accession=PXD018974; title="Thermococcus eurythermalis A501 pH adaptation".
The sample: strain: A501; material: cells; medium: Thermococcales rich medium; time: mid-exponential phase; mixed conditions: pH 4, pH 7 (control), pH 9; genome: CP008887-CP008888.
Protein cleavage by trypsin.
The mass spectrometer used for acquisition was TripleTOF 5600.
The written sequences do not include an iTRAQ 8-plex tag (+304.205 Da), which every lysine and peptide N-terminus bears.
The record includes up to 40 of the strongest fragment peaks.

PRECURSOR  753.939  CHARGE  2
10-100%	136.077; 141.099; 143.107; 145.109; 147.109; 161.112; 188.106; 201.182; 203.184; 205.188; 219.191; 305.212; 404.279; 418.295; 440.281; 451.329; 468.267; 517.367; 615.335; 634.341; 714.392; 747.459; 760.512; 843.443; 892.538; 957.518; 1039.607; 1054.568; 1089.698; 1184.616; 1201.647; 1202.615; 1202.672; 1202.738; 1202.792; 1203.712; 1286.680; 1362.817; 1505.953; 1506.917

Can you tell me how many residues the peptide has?
7 residues in total.

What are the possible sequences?
YFVENVK
P(correct): 99%
Next best: none found

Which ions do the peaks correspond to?
136.077 = imm Y, 305.212 = tag ion, 440.281 = a1, 451.329 = y1, 468.267 = b1, 615.335 = b2, 714.392 = b3, 843.443 = b4, 892.538 = y5, 957.518 = b5, 1039.607 = y6

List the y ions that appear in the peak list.
y1, y5 and y6.

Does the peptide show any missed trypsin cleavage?
No, none.

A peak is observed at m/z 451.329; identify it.
For m/z 451.329, the assignment is y1: the last residue (K), charge 1+.